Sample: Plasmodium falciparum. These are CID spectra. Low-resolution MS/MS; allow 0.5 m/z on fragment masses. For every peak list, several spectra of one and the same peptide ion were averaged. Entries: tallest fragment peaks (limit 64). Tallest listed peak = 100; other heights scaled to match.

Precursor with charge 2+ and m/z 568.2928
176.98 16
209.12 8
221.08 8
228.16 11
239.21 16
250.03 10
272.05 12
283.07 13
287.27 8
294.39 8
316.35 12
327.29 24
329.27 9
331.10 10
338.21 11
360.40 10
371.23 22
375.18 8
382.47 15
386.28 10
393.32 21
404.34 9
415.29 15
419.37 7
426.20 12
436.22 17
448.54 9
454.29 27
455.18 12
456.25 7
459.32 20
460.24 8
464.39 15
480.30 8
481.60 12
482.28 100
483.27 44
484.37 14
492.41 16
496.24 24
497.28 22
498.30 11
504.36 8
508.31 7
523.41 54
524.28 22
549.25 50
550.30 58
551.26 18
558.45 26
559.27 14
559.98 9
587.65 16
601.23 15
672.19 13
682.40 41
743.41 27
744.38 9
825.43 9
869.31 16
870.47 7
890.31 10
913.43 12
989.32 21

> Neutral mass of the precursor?
1134.571 Da, calculated as (m/z − 1.00728) × 2.

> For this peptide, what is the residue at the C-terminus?
Lysine, K.

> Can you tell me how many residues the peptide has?
A total of 11 residues.

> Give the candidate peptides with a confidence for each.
{"Q[Gln->pyro-Glu]PSSAFAAFVK": "99%"}

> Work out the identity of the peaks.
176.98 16 ?
209.12 8 b2
221.08 8 ?
228.16 11 ?
239.21 16 ?
250.03 10 ?
272.05 12 ?
283.07 13 ?
287.27 8 ?
294.39 8 ?
316.35 12 ?
327.29 24 ?
329.27 9 ?
331.10 10 ?
338.21 11 ?
360.40 10 ?
371.23 22 ?
375.18 8 y3-H2O
382.47 15 ?
386.28 10 ?
393.32 21 y3
404.34 9 ?
415.29 15 ?
419.37 7 ?
426.20 12 ?
436.22 17 b5-H2O
448.54 9 ?
454.29 27 b5
455.18 12 ?
456.25 7 ?
459.32 20 ?
460.24 8 ?
464.39 15 y4
480.30 8 ?
481.60 12 ?
482.28 100 ?
483.27 44 ?
484.37 14 ?
492.41 16 ?
496.24 24 ?
497.28 22 ?
498.30 11 ?
504.36 8 ?
508.31 7 ?
523.41 54 ?
524.28 22 ?
549.25 50 ?
550.30 58 ?
551.26 18 ?
558.45 26 ?
559.27 14 ?
559.98 9 ?
587.65 16 ?
601.23 15 b6
672.19 13 ?
682.40 41 y6
743.41 27 b8
744.38 9 b8 M+1
825.43 9 ?
869.31 16 ?
870.47 7 ?
890.31 10 ?
913.43 12 ?
989.32 21 ?

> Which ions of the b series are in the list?
b2, b5, b6 and b8.

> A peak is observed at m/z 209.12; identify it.
The peak at m/z 209.12 belongs to b2, i.e. the first 2 residues (QP), charge 1+.

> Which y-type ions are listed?
y3, y4 and y6.